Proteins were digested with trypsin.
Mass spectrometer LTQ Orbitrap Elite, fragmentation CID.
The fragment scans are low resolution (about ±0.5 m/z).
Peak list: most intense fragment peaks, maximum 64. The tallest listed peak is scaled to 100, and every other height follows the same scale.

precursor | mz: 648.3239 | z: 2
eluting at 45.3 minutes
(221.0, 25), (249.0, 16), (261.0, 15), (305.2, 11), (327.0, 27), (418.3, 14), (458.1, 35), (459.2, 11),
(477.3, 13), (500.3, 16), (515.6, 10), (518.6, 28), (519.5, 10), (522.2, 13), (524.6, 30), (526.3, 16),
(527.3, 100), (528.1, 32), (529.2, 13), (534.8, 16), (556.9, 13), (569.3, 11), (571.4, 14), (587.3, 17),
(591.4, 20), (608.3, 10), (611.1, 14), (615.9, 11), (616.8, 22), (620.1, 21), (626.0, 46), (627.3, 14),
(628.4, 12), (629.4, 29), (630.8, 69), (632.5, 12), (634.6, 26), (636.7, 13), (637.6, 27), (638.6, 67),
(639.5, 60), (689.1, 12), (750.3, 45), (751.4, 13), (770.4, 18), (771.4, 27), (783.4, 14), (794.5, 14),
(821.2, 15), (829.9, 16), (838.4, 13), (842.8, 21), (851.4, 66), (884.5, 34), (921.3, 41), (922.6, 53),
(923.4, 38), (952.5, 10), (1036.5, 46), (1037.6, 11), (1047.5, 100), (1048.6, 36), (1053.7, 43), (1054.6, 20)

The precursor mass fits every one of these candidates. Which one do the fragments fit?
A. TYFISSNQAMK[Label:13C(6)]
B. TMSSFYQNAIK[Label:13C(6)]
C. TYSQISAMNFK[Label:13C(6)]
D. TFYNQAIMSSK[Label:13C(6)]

D, i.e. TFYNQAIMSSK[Label:13C(6)]. Ion matches (b and y): 2 for A, 0 for B, 2 for C and 10 for D.

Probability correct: 0.99
Assigned peaks: {"y3": 327.0, "y4": 458.1, "y5": 571.4, "y7": 770.4, "y8": 884.5, "y9": 1047.5, "y9^2": 524.6, "b2": 249.0, "b4": 526.3, "b7": 838.4, "a2": 221.0, "y4 iso1": 459.2, "y9 iso1": 1048.6}